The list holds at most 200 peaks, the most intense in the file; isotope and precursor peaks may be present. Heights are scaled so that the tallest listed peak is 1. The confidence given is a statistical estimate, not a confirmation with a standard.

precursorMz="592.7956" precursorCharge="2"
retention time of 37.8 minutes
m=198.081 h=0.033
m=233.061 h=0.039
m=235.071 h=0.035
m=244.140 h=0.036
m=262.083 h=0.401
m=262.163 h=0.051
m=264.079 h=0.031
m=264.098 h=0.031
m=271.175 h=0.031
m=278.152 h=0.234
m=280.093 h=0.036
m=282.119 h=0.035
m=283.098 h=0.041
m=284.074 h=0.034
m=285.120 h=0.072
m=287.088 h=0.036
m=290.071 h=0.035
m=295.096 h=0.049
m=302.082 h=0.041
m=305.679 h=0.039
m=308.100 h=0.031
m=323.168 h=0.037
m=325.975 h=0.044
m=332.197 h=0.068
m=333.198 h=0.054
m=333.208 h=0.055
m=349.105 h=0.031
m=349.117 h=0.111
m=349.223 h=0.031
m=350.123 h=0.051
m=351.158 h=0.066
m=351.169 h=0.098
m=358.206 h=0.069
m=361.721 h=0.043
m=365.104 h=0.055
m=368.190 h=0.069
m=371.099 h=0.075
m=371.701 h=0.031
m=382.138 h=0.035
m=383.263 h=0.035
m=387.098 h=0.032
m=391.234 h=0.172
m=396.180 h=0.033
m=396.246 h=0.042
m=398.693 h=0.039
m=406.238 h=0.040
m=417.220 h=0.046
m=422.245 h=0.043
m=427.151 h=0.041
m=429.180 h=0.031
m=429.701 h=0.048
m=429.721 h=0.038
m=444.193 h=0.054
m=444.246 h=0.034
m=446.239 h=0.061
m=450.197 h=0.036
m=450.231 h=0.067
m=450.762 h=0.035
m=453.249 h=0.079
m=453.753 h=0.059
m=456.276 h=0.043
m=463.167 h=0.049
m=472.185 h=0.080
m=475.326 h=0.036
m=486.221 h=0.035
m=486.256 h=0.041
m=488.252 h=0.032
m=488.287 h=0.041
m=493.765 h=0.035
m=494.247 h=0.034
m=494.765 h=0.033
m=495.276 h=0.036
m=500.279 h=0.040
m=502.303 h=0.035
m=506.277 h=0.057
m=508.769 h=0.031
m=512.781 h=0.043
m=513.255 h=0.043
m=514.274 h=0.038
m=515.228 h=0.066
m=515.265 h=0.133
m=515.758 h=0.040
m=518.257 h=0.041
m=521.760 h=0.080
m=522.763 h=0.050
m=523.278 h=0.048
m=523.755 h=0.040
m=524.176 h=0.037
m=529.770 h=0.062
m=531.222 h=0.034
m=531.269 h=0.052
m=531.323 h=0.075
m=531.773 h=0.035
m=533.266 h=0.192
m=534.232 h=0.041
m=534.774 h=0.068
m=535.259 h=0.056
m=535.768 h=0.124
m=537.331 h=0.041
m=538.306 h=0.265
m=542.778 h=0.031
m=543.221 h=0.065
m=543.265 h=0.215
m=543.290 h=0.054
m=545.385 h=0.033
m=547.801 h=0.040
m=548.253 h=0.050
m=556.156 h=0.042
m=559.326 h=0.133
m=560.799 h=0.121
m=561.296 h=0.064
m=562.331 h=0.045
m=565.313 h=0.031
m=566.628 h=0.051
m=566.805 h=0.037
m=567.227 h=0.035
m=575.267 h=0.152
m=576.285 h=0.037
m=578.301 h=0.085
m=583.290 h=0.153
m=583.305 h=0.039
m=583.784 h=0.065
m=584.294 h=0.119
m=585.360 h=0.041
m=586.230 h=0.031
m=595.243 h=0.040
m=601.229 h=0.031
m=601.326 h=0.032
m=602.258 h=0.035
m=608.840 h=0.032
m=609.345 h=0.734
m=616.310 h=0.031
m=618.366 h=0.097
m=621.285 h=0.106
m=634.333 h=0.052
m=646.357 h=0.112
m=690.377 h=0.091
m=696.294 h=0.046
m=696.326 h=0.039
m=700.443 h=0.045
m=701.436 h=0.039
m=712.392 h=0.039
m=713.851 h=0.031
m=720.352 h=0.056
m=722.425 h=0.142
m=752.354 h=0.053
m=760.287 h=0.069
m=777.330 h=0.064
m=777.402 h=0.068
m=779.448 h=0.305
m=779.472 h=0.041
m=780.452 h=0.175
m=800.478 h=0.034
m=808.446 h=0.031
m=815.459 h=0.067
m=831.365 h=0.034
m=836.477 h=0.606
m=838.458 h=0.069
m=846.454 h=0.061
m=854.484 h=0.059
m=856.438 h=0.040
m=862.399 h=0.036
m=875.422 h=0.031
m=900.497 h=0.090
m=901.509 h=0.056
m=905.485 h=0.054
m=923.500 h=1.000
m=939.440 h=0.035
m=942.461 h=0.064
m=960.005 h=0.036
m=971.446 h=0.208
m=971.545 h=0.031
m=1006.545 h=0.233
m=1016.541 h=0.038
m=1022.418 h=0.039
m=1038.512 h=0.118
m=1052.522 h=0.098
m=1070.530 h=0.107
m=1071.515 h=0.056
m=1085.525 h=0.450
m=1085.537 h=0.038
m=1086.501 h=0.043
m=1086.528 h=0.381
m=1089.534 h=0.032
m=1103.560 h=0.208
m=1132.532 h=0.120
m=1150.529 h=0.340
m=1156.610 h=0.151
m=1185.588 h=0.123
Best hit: NM[Oxidation]SGGIAFLMK
Confidence in the match: 99%
Modifications: oxidation on M2
Molecular formula: C51H85N13O15S2
Monoisotopic mass: 1183.5730 Da
Mass error: +3.1 ppm
Bond coverage: 9 of 10
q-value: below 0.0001
Source protein: Dihydrolipoyl dehydrogenase (CCNA_01805, A0A0H3C955)
Residues: 93-103
Protein's organism: Caulobacter vibrioides
Measured neutral mass: 1183.577 Da
Residues the ladder does not order: M10-K11
Peak annotations: b2 = 262.083; y2 = 278.152; b3-CH4SO = 285.120; int IAF = 332.197; b3 = 349.117; b3 isotope = 350.123; y6²⁺ = 361.721; y3 = 391.234; y9-H2O²⁺ = 453.249; y9-H2O²⁺ isotope = 453.753; b5 = 463.167; y10²⁺ = 535.768; y4 = 538.306; parent-H2O²⁺ = 583.784; y5 = 609.345; y6 = 722.425; b8-NH3 = 777.330; y7 = 779.448; y7 isotope = 780.452; y8 = 836.477; y9-H2O = 905.485; y9 = 923.500; y10-H2O = 1052.522; y10 = 1070.530

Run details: Sampled organism(s): Caulobacter vibrioides NA1000. Sample details: strain: NA1000; material: whole cells. Cleaved with trypsin. The mass spectrometer was timsTOF Pro.